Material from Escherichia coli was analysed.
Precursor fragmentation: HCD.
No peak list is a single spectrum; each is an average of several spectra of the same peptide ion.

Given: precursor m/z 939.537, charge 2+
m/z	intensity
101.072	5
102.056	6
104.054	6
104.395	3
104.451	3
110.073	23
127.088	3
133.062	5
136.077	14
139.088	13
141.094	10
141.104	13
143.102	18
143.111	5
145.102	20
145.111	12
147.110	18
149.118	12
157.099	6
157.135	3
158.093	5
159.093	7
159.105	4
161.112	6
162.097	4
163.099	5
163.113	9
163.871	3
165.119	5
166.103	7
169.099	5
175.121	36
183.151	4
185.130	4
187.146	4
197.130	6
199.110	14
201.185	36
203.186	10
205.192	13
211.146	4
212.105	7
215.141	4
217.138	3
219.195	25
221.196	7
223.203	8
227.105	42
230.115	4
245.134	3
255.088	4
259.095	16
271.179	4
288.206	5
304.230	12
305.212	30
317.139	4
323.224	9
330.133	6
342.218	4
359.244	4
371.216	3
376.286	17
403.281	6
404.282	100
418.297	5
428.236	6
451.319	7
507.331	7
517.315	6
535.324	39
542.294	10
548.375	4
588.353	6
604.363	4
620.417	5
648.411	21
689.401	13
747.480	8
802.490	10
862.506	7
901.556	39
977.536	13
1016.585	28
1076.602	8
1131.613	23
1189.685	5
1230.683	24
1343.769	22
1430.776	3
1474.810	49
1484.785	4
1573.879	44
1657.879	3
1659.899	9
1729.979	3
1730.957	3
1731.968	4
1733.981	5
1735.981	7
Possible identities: {"[+304.2054]-VMLVDDVITAGTAIR": "confident, 99%"}
Modifications: an iTRAQ 8-plex tag on the N-terminus
Elemental formula: C75[13C]7H144N21[15N]O25S
Theoretical neutral mass: 1877.0599 Da
Bond coverage: 13 of 14
From protein: Orotate phosphoribosyltransferase (pyrE, P0A7E3)
Taxon: Escherichia coli
Labelled peaks: {"175.121": "y1", "288.206": "y2", "359.244": "y3", "517.315": "y5", "588.353": "y6", "689.401": "y7", "802.490": "y8", "901.556": "y9", "1016.585": "y10", "1131.613": "y11", "1230.683": "y12", "1343.769": "y13", "1474.810": "y14", "404.282": "b1", "535.324": "b2", "648.411": "b3", "747.480": "b4", "862.506": "b5", "977.536": "b6", "1076.602": "b7", "1189.685": "b8", "158.093": "y1-NH3", "271.179": "y2-NH3", "342.218": "y3-NH3", "376.286": "a1", "507.331": "a2", "620.417": "a3", "157.135": "internal AI-CO", "185.130": "internal AI", "187.146": "internal IT-CO", "197.130": "internal IT-H2O", "212.105": "internal TAG-H2O", "215.141": "internal IT", "217.138": "internal ML-CO", "230.115": "internal TAG", "245.134": "internal ML", "330.133": "internal VDD", "104.054": "imm M", "305.212": "cleaved tag"}